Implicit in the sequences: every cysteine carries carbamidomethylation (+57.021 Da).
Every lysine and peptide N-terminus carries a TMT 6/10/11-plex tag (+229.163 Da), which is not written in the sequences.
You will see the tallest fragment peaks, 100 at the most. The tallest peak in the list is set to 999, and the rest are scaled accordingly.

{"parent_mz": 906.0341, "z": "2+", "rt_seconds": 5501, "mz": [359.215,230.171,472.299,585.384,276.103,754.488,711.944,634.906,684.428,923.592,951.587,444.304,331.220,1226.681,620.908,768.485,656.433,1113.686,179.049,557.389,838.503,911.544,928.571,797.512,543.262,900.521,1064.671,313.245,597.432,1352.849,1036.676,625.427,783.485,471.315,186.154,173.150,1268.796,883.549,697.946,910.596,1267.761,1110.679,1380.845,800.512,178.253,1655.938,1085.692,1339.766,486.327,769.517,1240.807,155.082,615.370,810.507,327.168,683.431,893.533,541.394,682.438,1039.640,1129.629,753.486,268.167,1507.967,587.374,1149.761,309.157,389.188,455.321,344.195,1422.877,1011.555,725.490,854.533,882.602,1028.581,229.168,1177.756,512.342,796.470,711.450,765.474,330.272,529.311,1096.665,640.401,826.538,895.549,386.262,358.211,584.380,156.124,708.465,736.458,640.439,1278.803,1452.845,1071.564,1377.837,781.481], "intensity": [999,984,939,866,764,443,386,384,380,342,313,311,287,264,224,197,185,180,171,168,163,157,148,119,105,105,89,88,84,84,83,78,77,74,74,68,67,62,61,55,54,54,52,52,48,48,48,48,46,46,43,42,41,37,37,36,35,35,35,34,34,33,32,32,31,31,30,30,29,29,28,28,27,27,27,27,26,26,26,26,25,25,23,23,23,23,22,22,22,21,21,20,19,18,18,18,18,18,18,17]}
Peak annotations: 359.215 is b1 | 230.171 is intact tag | 472.299 is b2 | 585.384 is b3 | 276.103 is y2 | 711.944 is b9++ | 634.906 is b7++ | 684.428 is int(PTQK) | 444.304 is a2 | 331.220 is a1 | 1226.681 is y9 | 768.485 is b10++ | 179.049 is y1 | 557.389 is a3 | 838.503 is int(PTQKPG) | 911.544 is b6 | 543.262 is y5 | 900.521 is y6 | 625.427 is int(KPGL) | 783.485 is b5 | 1268.796 is b7 | 883.549 is a6 | 1339.766 is y10 | 486.327 is int(QK) | 1240.807 is a7 | 155.082 is int(PG) | 327.168 is int(PTQ) | 683.431 is b8++ | 893.533 is b6-H2O | 682.438 is b4 | 1129.629 is y8 | 268.167 is int(PGL) | 587.374 is int(TQK) | 309.157 is int(PTQ-H2O) | 389.188 is y3 | 455.321 is int(KP) | 1422.877 is b9 | 1011.555 is y7-NH3 | 1028.581 is y7 | 512.342 is int(KPG) | 765.474 is b5-H2O | 640.401 is int(QKPG) | 1452.845 is y11 | 781.481 is int(PTQKP)
Ranked matches:
  EILPTQKPGLPC (confidence 0.99)
Mods: only the fixed ones
Elemental formula: C76[13C]8H141N17[15N]2O22S
Calculated monoisotopic mass: 1810.0428 Da
Precursor error: +6.0 ppm
Bonds covered: 11 of 11
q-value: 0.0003
Protein's organism: Desulfitobacterium hafniense
Measured neutral mass: 1810.054 Da
Order taken from the database: none

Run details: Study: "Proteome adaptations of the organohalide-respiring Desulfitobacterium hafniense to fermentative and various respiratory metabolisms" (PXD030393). Sample organism: Desulfitobacterium hafniense DCB-2. Sample conditions: strain: DCB-2; material: cells; extract: OFF-Gel peptide fraction; fraction: 06. enzyme=trypsin. Instrument and fragmentation method: Orbitrap Fusion Lumos, HCD.